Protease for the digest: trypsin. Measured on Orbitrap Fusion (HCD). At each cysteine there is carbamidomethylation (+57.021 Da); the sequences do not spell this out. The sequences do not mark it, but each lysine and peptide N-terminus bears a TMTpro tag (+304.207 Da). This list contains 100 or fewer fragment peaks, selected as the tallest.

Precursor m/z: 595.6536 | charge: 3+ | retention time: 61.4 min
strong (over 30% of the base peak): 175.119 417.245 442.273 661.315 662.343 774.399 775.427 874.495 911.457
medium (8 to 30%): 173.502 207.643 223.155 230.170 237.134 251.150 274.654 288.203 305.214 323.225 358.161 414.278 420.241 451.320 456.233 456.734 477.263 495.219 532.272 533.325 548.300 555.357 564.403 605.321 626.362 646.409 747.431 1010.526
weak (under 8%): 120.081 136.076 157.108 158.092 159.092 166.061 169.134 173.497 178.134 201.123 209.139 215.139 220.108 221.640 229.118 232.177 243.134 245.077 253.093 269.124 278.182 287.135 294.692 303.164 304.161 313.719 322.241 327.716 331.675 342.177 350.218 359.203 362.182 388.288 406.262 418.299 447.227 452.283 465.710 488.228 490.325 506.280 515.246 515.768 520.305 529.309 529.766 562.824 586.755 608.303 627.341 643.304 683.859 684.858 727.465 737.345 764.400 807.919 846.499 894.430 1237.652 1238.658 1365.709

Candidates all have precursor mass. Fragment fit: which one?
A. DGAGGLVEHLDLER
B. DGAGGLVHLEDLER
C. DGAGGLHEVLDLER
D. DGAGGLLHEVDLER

The answer is B.

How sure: 0.99
Ion assignments: y1-H2O at 157.11; y1-NH3 at 158.09; y1 at 175.12; internal DL-CO at 201.12; internal VH-CO at 209.14; internal LE-CO at 215.14; internal HL-CO at 223.16; internal DL at 229.12; internal VH at 237.13; internal LE at 243.13; internal ED at 245.08; internal HL at 251.15; y2-NH3 at 287.14; y2 at 304.16; intact tag at 305.21; internal LVH at 350.22; internal LED at 358.16; y3 at 417.25; b1 at 420.24; y7-H2O 2+ at 447.23; y7 2+ at 456.23; y7 2+ isotope at 456.73; b2 at 477.26; internal HLED at 495.22; b8 2+ at 506.28; y4-NH3 at 515.25; a3 at 520.31; y4 at 532.27; b3 at 548.30; b9 2+ at 562.82; b4 at 605.32; b10 2+ at 627.34; y5-H2O at 643.30; y5 at 661.32; b5 at 662.34; b11 2+ at 684.86; a6 at 747.43; y6 at 774.40; b6 at 775.43; a7 at 846.50; b7 at 874.50; y7-NH3 at 894.43; y7 at 911.46; y8 at 1010.53; y11 at 1237.65; y13 at 1365.71